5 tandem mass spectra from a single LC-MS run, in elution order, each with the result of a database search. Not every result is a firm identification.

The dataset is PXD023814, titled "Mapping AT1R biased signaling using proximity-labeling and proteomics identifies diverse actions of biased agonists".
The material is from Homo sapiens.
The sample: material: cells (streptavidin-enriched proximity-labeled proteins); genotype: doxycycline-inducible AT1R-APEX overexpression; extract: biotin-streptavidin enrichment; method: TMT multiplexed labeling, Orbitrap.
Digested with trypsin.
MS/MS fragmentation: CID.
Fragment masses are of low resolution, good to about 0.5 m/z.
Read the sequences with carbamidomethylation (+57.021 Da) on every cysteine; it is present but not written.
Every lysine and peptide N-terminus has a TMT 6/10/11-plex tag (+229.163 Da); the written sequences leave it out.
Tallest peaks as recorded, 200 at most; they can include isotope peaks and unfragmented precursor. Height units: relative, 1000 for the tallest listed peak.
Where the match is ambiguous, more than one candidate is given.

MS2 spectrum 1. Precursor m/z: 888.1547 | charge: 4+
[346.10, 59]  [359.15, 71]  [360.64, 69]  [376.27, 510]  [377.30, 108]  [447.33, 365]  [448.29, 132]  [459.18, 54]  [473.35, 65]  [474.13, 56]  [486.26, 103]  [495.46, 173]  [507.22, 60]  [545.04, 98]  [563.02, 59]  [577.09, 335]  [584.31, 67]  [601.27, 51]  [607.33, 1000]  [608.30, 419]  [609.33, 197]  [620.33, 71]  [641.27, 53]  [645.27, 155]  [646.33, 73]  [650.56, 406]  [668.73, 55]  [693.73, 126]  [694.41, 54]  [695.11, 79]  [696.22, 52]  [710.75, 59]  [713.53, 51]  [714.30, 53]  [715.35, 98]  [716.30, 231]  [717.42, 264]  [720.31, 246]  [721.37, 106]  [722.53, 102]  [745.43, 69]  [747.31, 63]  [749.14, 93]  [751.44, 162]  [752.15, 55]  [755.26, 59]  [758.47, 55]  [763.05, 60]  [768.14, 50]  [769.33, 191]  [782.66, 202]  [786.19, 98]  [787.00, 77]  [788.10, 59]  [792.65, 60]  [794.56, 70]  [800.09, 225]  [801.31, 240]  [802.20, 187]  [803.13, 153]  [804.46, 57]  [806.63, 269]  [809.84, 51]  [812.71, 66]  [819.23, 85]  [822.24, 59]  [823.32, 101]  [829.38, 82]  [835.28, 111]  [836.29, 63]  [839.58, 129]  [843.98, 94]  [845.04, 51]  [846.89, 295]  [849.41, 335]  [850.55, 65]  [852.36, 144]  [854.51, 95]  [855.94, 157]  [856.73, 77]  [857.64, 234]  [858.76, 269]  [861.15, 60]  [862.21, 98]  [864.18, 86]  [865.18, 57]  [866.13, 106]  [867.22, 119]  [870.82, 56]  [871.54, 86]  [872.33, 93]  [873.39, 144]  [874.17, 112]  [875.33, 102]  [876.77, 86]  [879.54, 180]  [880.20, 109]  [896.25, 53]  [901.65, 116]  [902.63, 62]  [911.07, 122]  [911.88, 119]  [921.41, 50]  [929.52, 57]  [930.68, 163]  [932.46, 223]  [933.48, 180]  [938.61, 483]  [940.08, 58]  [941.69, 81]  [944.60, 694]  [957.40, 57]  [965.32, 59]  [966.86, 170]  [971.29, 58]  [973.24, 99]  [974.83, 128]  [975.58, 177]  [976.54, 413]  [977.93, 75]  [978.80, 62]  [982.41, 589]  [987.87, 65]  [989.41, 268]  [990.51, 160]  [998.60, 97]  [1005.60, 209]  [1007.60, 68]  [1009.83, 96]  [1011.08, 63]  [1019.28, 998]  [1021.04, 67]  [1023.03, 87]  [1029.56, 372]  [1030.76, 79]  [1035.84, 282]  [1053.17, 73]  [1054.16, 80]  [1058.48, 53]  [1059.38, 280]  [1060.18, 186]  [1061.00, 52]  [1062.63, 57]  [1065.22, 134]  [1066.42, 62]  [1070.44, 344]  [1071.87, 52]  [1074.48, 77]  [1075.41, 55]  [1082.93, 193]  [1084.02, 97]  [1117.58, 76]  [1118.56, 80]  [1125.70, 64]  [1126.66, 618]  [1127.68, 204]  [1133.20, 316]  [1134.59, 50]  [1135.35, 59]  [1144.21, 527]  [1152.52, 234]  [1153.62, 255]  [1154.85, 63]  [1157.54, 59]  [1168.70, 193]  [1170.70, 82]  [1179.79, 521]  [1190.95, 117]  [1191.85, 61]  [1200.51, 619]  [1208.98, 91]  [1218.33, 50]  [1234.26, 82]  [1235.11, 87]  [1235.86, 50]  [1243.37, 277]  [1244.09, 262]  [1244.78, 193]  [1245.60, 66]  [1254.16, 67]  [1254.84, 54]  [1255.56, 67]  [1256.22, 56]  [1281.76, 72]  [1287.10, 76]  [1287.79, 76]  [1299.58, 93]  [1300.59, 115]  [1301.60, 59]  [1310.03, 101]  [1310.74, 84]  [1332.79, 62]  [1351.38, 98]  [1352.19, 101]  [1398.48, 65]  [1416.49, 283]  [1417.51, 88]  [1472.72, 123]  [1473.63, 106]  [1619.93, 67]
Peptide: not identified

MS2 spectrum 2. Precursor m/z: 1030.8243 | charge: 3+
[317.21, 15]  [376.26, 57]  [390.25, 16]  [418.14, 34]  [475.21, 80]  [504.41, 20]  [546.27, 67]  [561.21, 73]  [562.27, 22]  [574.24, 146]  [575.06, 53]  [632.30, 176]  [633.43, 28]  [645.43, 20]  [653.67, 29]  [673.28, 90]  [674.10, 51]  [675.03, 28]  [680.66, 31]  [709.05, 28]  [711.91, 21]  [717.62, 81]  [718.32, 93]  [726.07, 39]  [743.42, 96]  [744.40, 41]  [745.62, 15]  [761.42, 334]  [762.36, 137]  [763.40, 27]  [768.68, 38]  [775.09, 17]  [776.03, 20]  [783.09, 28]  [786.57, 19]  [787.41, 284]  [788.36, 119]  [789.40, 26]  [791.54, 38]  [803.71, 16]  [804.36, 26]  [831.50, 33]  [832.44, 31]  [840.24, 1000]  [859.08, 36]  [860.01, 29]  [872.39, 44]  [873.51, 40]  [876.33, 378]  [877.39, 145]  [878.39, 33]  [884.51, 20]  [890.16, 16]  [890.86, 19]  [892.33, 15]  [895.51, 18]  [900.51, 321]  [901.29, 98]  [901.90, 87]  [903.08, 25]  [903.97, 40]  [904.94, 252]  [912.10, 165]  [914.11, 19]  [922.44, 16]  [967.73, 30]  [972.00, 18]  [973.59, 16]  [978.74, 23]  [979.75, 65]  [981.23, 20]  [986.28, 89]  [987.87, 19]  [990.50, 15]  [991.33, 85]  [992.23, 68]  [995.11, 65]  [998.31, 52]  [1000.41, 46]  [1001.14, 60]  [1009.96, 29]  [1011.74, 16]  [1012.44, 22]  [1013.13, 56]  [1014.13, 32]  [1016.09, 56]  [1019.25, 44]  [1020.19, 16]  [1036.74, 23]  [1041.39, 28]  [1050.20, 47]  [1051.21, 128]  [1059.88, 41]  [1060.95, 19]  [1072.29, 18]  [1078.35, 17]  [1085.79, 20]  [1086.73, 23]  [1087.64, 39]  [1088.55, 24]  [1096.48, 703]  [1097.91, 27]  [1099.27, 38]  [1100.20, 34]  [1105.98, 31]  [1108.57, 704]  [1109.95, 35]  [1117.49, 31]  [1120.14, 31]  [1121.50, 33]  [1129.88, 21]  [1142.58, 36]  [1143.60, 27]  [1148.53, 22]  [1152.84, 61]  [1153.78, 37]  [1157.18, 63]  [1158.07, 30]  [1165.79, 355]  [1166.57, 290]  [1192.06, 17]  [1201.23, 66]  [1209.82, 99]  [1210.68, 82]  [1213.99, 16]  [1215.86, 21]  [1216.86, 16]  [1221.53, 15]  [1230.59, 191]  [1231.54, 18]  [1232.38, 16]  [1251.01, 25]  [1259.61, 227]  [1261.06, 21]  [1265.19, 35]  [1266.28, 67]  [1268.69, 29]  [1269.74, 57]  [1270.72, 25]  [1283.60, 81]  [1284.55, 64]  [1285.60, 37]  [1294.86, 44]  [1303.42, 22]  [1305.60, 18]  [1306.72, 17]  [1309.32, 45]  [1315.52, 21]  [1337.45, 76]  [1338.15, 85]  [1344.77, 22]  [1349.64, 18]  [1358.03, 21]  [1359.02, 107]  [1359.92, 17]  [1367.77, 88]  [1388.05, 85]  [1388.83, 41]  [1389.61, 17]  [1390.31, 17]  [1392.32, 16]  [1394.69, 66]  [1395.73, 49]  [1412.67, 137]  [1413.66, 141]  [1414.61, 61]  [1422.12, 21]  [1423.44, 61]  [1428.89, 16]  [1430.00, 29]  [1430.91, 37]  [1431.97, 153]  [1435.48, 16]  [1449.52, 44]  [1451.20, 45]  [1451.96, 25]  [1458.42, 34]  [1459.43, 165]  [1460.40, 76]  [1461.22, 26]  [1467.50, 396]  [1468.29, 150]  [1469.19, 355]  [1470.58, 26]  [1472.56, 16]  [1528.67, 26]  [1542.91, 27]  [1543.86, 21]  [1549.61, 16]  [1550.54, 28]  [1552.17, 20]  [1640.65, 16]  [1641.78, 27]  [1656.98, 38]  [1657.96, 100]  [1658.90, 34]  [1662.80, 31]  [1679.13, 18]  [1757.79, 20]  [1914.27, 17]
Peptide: unassigned

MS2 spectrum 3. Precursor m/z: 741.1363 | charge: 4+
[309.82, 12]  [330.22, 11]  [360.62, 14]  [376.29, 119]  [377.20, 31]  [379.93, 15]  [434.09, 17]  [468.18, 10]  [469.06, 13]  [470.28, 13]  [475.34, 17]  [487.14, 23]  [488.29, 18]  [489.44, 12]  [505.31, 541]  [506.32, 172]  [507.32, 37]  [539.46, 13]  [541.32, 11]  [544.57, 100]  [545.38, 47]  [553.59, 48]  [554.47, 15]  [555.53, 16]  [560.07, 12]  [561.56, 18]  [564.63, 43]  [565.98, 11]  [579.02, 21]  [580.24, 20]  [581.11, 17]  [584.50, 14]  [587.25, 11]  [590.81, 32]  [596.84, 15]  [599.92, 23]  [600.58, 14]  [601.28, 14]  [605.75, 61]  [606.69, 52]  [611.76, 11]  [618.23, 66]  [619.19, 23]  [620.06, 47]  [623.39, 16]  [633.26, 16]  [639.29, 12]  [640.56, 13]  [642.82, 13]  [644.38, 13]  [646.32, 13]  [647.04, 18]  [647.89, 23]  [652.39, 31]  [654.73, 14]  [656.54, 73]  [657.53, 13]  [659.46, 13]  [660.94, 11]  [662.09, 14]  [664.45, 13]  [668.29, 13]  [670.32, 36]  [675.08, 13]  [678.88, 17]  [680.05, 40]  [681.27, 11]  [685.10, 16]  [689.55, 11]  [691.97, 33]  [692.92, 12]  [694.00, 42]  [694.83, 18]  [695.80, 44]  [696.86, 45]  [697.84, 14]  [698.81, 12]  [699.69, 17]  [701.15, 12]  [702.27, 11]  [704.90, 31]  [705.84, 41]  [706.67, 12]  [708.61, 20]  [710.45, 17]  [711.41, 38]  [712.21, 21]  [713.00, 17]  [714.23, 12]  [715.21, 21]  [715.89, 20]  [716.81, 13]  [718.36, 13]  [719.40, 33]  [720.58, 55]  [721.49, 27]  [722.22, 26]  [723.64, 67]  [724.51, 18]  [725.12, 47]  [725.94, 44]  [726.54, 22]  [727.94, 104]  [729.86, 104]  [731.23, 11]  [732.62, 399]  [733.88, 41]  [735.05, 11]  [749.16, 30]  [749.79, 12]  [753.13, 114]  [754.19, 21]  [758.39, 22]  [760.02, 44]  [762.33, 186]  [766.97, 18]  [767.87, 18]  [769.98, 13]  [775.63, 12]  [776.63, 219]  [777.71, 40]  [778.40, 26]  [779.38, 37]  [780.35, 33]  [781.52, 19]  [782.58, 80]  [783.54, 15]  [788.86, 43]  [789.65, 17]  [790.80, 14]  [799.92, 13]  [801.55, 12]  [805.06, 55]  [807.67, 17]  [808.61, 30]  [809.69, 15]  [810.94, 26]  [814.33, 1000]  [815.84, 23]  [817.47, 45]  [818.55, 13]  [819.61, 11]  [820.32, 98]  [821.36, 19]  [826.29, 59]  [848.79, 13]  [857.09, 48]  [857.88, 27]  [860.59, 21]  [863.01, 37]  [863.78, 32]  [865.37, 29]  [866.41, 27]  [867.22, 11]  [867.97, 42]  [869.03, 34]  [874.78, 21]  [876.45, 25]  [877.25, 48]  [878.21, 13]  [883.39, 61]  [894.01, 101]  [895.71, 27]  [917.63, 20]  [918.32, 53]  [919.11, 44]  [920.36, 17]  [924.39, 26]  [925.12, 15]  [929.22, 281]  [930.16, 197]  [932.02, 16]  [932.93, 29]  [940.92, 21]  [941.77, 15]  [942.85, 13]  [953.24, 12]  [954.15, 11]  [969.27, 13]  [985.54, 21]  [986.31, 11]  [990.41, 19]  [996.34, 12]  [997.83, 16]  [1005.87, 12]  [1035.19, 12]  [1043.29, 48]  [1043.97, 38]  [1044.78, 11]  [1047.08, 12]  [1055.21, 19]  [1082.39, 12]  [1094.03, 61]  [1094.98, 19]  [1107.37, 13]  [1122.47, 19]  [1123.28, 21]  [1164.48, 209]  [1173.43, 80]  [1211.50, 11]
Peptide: no peptide assigned

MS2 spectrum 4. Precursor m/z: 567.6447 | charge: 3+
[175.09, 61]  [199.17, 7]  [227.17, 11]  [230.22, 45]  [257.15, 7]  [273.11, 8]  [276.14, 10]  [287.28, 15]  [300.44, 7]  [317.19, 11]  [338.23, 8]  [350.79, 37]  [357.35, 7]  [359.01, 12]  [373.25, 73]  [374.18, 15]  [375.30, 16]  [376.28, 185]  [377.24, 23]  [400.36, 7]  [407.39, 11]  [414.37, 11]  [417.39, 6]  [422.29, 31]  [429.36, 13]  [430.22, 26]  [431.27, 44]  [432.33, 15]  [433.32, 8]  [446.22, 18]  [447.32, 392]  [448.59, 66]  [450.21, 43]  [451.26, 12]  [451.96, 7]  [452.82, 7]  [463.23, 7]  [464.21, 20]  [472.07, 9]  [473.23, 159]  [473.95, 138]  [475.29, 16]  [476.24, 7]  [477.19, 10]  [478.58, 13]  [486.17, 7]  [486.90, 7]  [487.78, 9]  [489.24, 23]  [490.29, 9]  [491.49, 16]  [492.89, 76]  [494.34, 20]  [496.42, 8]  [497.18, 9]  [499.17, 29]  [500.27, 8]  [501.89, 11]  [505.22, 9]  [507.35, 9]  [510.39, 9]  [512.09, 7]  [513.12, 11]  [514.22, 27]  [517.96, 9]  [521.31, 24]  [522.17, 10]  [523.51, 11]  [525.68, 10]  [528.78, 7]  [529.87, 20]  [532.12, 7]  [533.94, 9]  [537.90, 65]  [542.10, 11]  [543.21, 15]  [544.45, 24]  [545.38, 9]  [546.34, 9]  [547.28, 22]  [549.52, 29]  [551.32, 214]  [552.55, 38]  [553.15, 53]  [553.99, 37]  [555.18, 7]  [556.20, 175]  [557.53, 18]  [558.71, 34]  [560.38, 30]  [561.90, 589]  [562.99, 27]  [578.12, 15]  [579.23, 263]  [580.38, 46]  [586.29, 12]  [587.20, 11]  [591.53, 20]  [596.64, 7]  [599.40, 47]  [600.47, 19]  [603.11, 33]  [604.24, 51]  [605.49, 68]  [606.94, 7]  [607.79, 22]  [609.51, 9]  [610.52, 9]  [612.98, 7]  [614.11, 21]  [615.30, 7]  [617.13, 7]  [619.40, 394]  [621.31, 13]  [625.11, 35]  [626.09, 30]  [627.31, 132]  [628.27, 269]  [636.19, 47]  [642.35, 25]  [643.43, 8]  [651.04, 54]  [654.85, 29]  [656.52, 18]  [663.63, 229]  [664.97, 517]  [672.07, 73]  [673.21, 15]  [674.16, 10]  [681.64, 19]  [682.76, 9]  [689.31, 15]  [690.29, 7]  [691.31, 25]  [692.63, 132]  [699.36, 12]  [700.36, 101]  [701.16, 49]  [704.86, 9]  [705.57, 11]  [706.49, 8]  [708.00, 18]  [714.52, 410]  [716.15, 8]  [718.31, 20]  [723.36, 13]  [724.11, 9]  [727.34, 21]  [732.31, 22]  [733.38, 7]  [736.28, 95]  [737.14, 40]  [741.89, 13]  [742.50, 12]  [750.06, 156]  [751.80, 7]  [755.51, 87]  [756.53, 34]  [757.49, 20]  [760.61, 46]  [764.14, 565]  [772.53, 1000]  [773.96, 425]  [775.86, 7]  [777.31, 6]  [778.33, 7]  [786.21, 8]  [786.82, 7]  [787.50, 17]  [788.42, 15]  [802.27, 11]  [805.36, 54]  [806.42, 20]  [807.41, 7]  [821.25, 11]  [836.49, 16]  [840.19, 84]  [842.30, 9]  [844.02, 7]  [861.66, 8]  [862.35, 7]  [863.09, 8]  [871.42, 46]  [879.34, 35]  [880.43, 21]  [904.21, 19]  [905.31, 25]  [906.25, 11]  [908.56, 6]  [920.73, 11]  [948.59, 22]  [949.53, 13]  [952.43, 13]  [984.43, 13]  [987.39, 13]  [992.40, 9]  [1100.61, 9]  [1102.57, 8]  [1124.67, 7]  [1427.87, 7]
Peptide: GYELLFQPEVVR, carrying a sodium ion in place of a proton (+21.982 Da) at an undetermined site - probable, 90%
Ions assigned: 175.09 y1 | 373.25 y3 | 374.18 y3 M+1 | 422.29 a2 | 450.21 b2 | 451.26 b2 M+1 | 551.32 a3 | 579.23 b3 | 664.97 b9²⁺ | 692.63 b4 | 714.52 b10²⁺ | 764.14 b11²⁺ | 805.36 b5 | 806.42 b5 M+1

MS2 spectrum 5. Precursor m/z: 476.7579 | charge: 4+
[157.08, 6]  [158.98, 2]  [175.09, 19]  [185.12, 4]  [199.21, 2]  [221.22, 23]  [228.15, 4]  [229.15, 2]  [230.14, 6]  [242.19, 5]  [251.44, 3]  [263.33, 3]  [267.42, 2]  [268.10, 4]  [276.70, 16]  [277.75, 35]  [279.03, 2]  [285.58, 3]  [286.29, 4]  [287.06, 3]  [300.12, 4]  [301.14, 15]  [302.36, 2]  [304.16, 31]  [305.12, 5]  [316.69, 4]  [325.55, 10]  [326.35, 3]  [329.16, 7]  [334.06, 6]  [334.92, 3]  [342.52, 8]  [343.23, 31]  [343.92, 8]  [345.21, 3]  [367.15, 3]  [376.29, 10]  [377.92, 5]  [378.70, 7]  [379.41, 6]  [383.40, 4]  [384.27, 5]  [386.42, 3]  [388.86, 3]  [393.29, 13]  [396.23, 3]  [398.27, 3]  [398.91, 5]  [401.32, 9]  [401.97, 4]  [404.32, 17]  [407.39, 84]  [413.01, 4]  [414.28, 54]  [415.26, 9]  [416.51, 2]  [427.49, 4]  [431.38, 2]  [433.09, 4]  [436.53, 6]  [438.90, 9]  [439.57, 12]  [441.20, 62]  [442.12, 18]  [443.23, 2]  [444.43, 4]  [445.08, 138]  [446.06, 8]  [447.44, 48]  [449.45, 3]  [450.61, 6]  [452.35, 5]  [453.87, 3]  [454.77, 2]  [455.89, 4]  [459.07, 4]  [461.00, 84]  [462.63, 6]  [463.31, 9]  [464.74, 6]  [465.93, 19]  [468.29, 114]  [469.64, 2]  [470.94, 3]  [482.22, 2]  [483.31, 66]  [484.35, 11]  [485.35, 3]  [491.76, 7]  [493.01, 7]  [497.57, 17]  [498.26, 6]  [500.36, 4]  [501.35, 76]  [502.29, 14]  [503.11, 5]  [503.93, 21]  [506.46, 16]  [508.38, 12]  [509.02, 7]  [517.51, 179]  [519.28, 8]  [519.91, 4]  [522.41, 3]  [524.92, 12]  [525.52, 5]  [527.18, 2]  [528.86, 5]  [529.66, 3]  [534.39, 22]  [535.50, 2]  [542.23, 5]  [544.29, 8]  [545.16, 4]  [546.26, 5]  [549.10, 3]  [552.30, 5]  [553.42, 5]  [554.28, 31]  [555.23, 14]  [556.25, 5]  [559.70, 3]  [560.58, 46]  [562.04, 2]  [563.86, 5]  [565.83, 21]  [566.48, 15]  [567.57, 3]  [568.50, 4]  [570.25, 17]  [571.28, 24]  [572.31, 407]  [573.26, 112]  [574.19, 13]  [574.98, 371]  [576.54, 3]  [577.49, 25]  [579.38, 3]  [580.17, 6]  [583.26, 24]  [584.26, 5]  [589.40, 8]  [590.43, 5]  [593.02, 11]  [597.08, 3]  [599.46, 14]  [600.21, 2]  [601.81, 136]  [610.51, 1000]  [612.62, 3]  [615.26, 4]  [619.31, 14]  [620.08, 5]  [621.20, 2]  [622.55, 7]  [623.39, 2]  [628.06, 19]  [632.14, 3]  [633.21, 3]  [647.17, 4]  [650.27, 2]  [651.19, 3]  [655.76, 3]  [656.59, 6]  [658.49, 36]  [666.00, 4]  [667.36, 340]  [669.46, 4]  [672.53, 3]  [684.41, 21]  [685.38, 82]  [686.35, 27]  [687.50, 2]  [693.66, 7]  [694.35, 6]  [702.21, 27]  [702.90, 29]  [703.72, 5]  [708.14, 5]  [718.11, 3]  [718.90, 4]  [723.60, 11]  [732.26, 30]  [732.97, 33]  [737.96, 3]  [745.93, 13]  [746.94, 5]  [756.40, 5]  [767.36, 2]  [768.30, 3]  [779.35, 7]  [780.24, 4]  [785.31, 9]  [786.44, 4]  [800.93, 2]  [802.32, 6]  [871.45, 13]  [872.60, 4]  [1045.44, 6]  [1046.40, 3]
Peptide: unassigned